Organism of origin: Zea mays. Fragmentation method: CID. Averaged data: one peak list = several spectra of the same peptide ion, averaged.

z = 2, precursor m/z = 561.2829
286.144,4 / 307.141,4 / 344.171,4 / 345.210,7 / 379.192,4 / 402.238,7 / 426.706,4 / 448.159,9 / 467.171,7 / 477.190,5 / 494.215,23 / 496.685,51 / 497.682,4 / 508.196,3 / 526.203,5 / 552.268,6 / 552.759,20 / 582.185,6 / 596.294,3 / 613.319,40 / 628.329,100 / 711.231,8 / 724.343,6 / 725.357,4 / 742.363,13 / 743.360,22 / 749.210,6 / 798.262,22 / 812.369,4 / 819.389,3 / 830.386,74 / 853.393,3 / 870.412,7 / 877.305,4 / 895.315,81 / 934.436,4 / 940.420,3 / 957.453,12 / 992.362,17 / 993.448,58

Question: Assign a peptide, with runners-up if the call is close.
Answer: KYSDPEVQR (prob. 0.99)

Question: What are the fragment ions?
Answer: 402.238 -> y3, 628.329 -> y5, 743.360 -> y6, 830.386 -> y7, 993.448 -> y8, 379.192 -> b3, 494.215 -> b4, 819.389 -> b7, 286.144 -> y2-NH3, 725.357 -> y6-H2O, 812.369 -> y7-H2O, 477.190 -> b4-NH3, 552.268 -> prec-H2O^2, 552.759 -> prec-NH3^2

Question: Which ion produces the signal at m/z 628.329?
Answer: Assignment for m/z 628.329: y5, i.e. the last 5 residues (PEVQR), charge 1+.